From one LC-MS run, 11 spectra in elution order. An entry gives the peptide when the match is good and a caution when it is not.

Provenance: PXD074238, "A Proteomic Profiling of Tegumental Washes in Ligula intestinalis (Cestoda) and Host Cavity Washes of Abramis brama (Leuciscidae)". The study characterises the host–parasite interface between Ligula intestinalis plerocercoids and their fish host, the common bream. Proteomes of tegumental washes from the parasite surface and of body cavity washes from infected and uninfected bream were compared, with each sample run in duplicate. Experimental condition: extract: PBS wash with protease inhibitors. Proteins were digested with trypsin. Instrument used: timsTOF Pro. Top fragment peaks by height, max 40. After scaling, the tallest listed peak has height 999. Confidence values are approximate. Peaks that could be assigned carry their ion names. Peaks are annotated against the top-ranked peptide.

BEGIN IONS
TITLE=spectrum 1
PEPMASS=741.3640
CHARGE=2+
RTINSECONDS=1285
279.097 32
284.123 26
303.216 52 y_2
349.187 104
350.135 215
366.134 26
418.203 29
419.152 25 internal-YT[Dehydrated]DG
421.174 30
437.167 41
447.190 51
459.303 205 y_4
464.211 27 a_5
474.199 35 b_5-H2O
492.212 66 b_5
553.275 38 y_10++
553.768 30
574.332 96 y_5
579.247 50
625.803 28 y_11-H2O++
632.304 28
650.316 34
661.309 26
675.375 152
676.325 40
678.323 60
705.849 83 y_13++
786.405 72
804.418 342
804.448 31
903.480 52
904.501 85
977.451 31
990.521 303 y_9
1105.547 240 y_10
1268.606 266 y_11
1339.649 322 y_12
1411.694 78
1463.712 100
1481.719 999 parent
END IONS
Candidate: AAAYDAVYT[Dehydrated]DGVRK
Match confidence: long shot, 25%
Close rivals: anything else [likely, 75%]

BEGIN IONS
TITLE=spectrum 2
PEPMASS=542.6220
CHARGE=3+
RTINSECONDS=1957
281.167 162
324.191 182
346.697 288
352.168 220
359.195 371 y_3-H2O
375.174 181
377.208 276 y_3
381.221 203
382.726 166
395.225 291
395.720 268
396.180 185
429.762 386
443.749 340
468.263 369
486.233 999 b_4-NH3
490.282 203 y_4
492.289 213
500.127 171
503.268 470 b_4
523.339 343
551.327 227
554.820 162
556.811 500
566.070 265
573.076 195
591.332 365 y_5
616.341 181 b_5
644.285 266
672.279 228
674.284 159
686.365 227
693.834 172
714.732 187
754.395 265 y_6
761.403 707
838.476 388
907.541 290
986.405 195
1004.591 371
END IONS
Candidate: KPYNLQQYTLETK
Match confidence: likely, 80%
Close rivals: KP[Oxidation]FNLQQYTIETK [long shot, 10%]
More than one sequence is compatible with the scan.

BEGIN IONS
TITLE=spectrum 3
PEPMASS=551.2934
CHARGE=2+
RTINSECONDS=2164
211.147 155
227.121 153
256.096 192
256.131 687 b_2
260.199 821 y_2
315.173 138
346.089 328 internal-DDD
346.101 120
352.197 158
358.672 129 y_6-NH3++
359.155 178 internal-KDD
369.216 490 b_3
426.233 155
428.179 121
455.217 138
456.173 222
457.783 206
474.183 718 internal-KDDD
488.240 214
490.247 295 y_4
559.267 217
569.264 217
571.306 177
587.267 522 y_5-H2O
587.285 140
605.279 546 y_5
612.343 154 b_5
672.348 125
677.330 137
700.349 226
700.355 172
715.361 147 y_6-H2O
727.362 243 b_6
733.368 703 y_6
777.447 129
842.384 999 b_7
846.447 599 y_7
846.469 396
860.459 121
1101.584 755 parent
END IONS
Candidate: [Formyl]-NLLKDDDIK
Match confidence: very likely, 90%
Close rivals: n/a
Calculated monoisotopic mass: 1100.5714 Da; Share of listed intensity explained: 67%; Residues the ladder does not order: N1-L2, I8-K9

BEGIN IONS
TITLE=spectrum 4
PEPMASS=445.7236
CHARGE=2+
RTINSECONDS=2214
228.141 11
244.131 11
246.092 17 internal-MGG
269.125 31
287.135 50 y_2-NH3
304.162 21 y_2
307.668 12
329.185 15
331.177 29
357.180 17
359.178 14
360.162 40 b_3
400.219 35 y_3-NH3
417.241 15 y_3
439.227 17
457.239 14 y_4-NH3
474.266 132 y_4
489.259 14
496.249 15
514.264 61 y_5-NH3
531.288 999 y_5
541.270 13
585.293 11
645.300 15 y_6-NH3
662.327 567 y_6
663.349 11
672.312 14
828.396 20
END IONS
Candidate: [Formyl]-TVMGGLER
Match confidence: very likely, 85%
Close rivals: anything else [long shot, 15%]
Calculated monoisotopic mass: 889.4328 Da; Share of listed intensity explained: 88%; Residues the ladder does not order: T1-V2, E7-R8

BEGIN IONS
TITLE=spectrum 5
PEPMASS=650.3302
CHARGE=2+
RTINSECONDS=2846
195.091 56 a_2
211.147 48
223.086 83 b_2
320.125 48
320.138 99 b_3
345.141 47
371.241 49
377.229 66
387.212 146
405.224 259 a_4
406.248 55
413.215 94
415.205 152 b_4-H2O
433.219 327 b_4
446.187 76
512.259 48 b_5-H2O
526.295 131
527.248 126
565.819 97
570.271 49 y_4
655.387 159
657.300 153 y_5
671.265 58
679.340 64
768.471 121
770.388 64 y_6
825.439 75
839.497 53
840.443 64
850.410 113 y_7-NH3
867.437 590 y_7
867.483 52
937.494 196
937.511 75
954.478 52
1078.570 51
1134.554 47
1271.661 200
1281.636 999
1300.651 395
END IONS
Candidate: [Formyl]-HGPIPLSTYMR
Match confidence: likely, 80%
Close rivals: anything else [long shot, 20%]

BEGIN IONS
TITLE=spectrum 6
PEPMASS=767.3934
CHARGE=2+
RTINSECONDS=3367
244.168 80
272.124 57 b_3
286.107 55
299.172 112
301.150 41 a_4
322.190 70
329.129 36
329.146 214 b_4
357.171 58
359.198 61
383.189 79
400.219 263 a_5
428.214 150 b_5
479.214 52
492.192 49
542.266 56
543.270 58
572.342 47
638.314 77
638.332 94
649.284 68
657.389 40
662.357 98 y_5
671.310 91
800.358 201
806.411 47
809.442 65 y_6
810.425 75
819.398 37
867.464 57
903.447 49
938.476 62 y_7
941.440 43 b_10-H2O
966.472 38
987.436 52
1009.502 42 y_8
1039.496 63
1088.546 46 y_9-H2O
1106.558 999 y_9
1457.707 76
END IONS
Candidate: AEAGVPAEFSIWTR
Match confidence: very likely, 90%
Close rivals: n/a
Calculated monoisotopic mass: 1532.7623 Da; Share of listed intensity explained: 53%; Residues the ladder does not order: A1-A3, S10-R14

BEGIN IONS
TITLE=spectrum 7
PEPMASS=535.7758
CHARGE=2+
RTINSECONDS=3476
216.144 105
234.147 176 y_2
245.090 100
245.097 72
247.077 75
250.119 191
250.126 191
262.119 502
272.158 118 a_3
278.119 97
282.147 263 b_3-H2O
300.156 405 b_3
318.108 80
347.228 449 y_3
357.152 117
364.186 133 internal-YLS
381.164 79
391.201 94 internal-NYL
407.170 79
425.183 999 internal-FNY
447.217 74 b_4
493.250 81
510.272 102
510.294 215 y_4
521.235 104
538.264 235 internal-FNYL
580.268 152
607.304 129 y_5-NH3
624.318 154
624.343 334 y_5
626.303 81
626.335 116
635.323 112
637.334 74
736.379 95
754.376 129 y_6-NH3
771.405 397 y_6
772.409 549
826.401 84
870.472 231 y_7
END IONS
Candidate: [Formyl]-ATVFNYLSK
Match confidence: very likely, 85%
Close rivals: anything else [long shot, 15%]
Calculated monoisotopic mass: 1069.5444 Da; Share of listed intensity explained: 56%; Residues the ladder does not order: A1-T2, S8-K9

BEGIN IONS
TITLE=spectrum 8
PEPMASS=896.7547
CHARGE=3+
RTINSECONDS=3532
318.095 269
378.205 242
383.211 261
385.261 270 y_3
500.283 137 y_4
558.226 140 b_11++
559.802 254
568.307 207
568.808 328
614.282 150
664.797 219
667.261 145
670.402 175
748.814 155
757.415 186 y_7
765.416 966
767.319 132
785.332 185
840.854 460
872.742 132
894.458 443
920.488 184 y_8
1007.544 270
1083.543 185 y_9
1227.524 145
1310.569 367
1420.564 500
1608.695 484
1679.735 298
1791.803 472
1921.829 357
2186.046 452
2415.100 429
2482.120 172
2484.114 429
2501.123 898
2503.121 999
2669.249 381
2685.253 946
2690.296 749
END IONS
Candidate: DGGPTEKDPDCLTYLYYSAVDPIR
Match confidence: very likely, 90%
Close rivals: n/a
Calculated monoisotopic mass: 2687.2425 Da; Share of listed intensity explained: 8%; Residues the ladder does not order: D1-C11, L12-L15, S18-V20, P22-R24

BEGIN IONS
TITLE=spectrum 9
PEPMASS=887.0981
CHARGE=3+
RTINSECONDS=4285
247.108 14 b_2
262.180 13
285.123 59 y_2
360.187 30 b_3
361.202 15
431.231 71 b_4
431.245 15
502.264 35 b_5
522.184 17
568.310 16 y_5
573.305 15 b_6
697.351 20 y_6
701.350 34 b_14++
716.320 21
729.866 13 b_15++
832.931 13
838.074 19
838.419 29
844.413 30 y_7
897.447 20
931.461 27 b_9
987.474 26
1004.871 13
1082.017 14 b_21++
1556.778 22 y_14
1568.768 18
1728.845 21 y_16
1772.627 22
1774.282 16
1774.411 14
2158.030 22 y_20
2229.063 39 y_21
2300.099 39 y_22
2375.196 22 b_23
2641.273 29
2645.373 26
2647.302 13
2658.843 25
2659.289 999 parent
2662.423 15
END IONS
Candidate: [Formyl]-AFLAAADKDGDGKIGIDEFEALVHE
Match confidence: very likely, 85%
Close rivals: anything else [long shot, 15%]
Calculated monoisotopic mass: 2658.2813 Da; Share of listed intensity explained: 80%; Residues the ladder does not order: A1-F2, D7-D9, G10-D11, G12-I14, I16-E18, L22-V23, H24-E25

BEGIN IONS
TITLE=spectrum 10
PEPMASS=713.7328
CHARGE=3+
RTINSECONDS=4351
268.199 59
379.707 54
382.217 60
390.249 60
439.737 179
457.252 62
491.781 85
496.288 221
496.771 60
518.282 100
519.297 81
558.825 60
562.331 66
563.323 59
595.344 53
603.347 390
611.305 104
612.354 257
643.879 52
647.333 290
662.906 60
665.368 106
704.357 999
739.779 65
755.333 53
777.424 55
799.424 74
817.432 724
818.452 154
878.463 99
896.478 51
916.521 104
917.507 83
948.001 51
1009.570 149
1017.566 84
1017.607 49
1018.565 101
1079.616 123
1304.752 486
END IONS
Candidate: unassigned

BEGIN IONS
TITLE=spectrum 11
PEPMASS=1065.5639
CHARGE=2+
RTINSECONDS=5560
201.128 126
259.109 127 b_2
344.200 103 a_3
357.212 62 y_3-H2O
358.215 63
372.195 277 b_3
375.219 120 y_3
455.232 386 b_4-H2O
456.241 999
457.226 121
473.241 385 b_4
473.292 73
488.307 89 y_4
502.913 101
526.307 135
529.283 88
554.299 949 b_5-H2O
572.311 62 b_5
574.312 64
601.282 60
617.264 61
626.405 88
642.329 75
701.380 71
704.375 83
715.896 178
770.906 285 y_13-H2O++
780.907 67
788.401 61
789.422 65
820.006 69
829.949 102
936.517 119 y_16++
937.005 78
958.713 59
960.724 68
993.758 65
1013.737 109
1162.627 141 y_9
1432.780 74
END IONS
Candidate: [Formyl]-MVLTVEPGIYFINHLLDK
Match confidence: toss-up, 40%
Close rivals: anything else [toss-up, 60%]